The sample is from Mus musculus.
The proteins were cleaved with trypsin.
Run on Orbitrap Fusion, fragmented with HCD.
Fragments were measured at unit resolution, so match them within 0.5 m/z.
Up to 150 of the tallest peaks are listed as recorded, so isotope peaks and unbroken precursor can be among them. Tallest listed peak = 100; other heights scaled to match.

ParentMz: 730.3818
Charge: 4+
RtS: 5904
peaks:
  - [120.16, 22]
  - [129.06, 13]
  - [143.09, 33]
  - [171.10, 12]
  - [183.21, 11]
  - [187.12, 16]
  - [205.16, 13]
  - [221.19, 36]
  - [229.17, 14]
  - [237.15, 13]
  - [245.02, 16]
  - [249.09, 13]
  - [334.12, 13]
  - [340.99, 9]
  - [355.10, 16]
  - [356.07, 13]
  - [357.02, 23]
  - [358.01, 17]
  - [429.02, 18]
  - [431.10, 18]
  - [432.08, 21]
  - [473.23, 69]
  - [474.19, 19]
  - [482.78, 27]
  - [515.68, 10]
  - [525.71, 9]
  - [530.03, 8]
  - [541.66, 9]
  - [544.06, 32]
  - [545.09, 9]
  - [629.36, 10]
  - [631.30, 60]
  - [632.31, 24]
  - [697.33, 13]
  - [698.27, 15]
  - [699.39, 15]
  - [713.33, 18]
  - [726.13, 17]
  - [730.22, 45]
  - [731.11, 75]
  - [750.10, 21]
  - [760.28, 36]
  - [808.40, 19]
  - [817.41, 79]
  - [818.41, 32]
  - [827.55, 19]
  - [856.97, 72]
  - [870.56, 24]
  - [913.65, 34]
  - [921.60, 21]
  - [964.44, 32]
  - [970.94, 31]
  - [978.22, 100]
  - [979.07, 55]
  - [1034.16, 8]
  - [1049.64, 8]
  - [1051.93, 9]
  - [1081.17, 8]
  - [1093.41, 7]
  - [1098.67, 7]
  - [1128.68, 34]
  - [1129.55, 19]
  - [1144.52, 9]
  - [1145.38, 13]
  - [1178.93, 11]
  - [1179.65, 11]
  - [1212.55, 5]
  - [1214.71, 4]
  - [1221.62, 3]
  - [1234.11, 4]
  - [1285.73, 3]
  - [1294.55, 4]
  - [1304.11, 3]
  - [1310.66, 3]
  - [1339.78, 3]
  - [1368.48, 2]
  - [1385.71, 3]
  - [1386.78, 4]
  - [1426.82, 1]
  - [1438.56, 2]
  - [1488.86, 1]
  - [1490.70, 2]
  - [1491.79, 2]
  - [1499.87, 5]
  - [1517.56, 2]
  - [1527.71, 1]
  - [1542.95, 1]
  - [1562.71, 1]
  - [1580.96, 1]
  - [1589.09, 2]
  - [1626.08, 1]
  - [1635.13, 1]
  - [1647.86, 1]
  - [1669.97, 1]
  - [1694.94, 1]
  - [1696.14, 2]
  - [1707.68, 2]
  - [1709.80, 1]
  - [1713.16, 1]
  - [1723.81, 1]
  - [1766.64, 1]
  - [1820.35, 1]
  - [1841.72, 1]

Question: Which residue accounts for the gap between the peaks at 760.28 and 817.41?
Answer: Subtraction gives 57.13, which matches the residue mass of glycine (G) (57.02).

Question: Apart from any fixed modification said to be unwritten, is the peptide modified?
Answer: None.

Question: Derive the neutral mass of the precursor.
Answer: From (m/z − 1.00728) × 4 we get 2917.498 Da.

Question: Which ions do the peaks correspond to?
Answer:
y5	473.23
y5 2+	237.15
y6	544.06
y7	631.30
y8	760.28
y9	817.41
y10	964.44
y10 2+	482.78
y11	1093.41
y21 2+	1145.38
y24 2+	1310.66
b2	171.10
b4	429.02
b6	629.36
b10	1128.68
b12	1385.71
b13 2+	750.10
b15 2+	856.97
b16 2+	913.65
b17 2+	978.22
b18 2+	1051.93
b20 2+	1144.52
b26 2+	1386.78
y1-H2O	129.06
b22-H2O 2+	1214.71
a2	143.09
precursor-H2O 4+	726.13
imm(F)	120.16
y5 isotope	474.19
y6 isotope	545.09
y7 isotope	632.31
y9 isotope	818.41
b10 isotope	1129.55

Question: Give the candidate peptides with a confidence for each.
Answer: GLEESITRLEKEIDVLEFGESAPAASK (99%)

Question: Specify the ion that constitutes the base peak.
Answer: The peak at m/z 978.22 comes from b17 2+, that is, the first 17 residues (GLEESITRLEKEIDVLE), charge 2+.

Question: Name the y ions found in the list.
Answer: y5, y6, y7, y8, y9, y10, y11, y21 and y24.

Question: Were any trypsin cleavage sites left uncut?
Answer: 2, located after R8 and K11.

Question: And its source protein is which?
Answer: Paralemmin-1 (Palm, Q9Z0P4), residues 83 to 109.